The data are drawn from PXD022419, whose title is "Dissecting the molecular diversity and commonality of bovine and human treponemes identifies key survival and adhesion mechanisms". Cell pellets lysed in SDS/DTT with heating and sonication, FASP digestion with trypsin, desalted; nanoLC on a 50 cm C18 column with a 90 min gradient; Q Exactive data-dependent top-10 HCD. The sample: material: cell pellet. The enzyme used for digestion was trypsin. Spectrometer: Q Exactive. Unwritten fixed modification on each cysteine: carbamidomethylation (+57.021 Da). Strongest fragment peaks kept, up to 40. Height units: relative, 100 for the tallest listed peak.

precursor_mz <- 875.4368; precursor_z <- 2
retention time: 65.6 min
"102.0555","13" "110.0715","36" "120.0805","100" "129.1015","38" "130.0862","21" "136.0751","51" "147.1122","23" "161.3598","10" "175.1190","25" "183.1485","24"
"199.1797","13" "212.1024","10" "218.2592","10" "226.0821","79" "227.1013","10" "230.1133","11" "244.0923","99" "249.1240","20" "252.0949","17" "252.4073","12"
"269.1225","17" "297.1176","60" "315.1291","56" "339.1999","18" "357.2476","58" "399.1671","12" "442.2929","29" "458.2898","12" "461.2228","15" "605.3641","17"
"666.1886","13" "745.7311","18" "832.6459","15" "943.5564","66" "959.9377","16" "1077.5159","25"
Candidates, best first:
#1 ENAFTEDPIQFTPIK, 0.99
Precursor mass error: -1.8 ppm; Matched intensity: 64%; Cleavages seen: 7 of 14; From protein: Uncharacterized protein (HMPREF9195_02286, A0AA87NNF5); Order not fixed by the main ion series: E1-N2, F4-D7, P8-Q10, P13-I14
Annotation:
147.1122  y1
357.2476  y3
458.2898  y4
605.3641  y5
943.5564  y8
244.0923  b2
315.1291  b3
129.1015  y1-H2O
130.0862  y1-NH3
226.0821  b2-H2O
297.1176  b3-H2O
102.0555  a1
249.1240  internal FT
339.1999  internal PIQ
120.0805  imm F